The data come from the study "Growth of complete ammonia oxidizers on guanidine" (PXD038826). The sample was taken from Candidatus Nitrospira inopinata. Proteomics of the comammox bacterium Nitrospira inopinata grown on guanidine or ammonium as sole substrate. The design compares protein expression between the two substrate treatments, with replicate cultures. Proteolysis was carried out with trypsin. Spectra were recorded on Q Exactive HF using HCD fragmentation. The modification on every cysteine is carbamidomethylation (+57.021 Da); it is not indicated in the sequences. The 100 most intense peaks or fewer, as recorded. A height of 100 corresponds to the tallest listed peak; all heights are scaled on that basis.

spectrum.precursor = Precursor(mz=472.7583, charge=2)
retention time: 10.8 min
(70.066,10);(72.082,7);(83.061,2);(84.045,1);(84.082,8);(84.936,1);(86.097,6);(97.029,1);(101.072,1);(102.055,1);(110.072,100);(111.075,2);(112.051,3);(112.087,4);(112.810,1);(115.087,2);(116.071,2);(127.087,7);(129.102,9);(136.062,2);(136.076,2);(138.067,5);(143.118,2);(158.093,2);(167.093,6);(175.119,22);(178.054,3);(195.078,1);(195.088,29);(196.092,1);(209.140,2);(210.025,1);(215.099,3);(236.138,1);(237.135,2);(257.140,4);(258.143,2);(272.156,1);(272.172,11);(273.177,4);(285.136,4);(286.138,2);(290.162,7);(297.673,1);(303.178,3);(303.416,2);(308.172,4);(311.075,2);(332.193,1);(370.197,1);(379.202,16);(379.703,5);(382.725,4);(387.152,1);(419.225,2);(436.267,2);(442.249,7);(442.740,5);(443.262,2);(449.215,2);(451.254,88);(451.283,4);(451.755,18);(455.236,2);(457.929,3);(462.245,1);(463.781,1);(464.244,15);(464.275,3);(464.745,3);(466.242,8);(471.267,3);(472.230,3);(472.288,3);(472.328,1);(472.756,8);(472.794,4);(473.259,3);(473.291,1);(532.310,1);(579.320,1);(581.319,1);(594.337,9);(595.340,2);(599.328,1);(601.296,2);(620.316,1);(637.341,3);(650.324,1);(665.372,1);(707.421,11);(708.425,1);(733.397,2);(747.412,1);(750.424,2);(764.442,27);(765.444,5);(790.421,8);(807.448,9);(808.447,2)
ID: HGLK[+43.0058]YQR
Estimated confidence: 90%
Modifications: carbamylation on K4 | Molecular formula: C41H65N15O11 | Monoisotopic mass: 943.4988 Da | Error: +3.4 ppm | Cleavages seen: 6 of 6 | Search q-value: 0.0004 | Protein match: Hydroxylamine dehydrogenase (hao, A0A0S4KTM8) | Residues: 302-308 | Taxon: Candidatus Nitrospira | Residues whose order the peaks leave open: none
Ion assignments: y1 at 175.119, y2 at 303.178, y3 at 466.242, y4 at 637.341, y5 at 750.424, y6 at 807.448, b2 at 195.088, b3 at 308.172, y1-NH3 at 158.093, y3-NH3 at 449.215, y4-NH3 at 620.316, y5-NH3 at 733.397, y6-NH3 at 790.421, b3-H2O at 290.162, b4-NH3 at 462.245, a2 at 167.093, precursor-NH3++ at 464.244, precursor++ at 472.756, imm Q-NH3 at 84.045, imm L/I at 86.097, imm Q at 101.072, imm H at 110.072, imm R-NH3 at 112.087, imm Y at 136.076, imm H isotope at 111.075, b2 isotope at 196.092, precursor-NH3++ isotope at 464.745, precursor++ isotope at 473.259, y6 isotope at 808.447